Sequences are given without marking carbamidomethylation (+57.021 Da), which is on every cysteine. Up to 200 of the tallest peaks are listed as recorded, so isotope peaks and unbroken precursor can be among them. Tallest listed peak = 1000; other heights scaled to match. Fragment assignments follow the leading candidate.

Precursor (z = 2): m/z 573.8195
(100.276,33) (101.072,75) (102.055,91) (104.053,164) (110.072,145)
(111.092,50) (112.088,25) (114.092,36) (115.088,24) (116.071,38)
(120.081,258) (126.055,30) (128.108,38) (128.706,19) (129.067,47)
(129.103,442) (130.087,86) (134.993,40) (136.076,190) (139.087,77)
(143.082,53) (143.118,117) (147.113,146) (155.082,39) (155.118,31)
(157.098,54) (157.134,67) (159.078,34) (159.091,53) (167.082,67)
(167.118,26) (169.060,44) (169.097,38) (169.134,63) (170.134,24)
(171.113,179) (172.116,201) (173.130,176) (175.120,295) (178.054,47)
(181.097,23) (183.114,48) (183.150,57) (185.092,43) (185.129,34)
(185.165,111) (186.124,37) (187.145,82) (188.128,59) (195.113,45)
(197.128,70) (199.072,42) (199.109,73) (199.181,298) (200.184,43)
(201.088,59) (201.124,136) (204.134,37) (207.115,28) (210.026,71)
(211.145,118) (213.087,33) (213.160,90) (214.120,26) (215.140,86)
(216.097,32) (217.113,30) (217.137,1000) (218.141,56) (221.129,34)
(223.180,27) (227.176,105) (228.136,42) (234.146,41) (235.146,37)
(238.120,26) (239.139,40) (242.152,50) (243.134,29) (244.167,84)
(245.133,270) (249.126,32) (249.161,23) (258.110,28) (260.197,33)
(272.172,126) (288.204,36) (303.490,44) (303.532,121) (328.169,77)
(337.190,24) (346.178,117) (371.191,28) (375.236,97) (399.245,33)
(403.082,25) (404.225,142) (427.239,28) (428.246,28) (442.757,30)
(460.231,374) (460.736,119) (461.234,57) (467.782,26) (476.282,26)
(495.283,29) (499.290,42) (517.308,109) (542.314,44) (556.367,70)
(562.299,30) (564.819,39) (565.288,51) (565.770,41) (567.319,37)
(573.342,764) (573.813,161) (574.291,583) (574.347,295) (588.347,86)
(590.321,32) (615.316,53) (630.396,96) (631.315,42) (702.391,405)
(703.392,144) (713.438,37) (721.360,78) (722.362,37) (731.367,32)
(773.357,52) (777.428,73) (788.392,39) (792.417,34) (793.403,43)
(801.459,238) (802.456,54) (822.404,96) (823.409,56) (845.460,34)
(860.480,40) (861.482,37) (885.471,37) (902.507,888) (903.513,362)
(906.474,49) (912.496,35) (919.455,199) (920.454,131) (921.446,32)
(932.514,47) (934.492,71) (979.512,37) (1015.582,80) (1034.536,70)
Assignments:
175.120,y1 +R
288.204,y2 +L
375.236,y3 +S
588.347,y5 +NV
702.391,y6 +N
801.459,y7 +V
902.507,y8 +T
1015.582,y9 +I
245.133,b2 +MI
346.178,b3 +T
885.471,y8-NH3
442.757,y8-H2O++
499.290,y9-H2O++
328.169,b3-H2O
427.239,b4-H2O
217.137,a2
564.819,precursor-H2O++
104.053,Imm-M
112.088,Imm-R-NH3
218.141,a2 13C
703.392,y6 13C
802.456,y7 13C
903.513,y8 13C
Peptide matches:
1) MITVNNVSLR | 99%
Molecular formula: C48H87N15O15S
Monoisotopic mass: 1145.6227 Da
Precursor mass error: +1.5 ppm
Explained intensity: 30%
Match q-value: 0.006
Source protein: ATP-binding cassette domain-containing protein (KB449_04080, A0ABT6TBA8)
Neutral mass: 1145.624 Da

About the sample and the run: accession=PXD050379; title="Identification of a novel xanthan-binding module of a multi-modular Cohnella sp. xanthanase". Taxon: Cohnella sp. Sample details: strain: 56 VKM B-36720; genome: JAZDQE000000000; material: culture supernatant (secretome); extract: in-gel tryptic digest. The peptides come from proteins digested with trypsin. Note that the data were acquired on Q Exactive HF with HCD fragmentation.